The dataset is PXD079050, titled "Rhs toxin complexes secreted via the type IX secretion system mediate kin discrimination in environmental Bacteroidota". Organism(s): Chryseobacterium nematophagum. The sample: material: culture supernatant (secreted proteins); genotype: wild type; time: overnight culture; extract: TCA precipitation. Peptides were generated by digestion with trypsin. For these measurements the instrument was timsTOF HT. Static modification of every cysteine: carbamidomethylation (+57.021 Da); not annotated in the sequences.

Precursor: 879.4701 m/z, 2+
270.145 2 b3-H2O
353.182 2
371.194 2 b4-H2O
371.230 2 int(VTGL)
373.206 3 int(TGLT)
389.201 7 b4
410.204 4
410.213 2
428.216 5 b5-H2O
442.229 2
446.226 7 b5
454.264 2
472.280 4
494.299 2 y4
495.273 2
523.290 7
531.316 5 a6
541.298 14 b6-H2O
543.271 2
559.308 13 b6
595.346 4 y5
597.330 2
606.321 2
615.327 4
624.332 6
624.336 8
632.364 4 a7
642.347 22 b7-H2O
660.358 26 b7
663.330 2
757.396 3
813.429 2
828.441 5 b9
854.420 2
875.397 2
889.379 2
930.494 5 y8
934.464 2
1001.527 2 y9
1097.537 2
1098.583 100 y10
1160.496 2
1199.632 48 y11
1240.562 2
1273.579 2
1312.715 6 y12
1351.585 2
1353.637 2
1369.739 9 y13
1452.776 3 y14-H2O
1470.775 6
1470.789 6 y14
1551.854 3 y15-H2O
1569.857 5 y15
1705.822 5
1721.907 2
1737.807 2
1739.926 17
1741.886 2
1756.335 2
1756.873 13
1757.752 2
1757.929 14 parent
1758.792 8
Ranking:
* STVTGLTPATAYTFTVK	confident
PTMs: none
Monoisotopic mass: 1756.9247 Da
Matched intensity: 71%
Cleavages seen: 10 of 16
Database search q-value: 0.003
Source protein: T9SS C-terminal target domain-containing protein (D1632_11050, A0A3M7LD22)
Specificity: one end was not made by the enzyme